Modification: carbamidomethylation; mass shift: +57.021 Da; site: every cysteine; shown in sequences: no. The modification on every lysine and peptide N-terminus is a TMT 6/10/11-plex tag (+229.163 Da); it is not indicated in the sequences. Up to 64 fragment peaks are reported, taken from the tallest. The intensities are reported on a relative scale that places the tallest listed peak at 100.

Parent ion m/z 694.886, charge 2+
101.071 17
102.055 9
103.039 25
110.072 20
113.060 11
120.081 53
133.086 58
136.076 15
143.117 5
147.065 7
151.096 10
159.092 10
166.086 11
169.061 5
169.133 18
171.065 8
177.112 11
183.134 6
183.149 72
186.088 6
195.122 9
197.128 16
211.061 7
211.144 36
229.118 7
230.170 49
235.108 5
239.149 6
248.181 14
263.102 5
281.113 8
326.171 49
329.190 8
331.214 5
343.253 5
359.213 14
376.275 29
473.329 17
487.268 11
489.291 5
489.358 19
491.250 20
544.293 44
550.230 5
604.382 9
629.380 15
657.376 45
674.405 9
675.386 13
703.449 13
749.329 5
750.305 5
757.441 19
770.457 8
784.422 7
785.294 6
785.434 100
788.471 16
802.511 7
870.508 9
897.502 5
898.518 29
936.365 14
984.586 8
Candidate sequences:
  EQGIQLPLDF (confidence 99%)
Monoisotopic mass: 1387.7550 Da
Share of listed intensity explained: 45%
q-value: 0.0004
Source protein: Parotid secretory protein (Q0PMN3)
Ions assigned:
785.43	b5
120.08	imm. F
326.17	int PLD
230.17	intact tag
657.38	b4
544.29	b3
898.52	b6
491.25	y4
757.44	a5
101.07	imm. Q
629.38	a4
359.21	b1
487.27	b2
166.09	y1
102.06	imm. E
281.11	y2
331.21	a1
263.10	y2-18

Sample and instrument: The analysed material came from Equus caballus. Sample details: material: saliva; mixed conditions: acute abdominal disease and healthy horses with pooled internal standard. Cleavage enzyme: trypsin. Measured on Q Exactive Plus.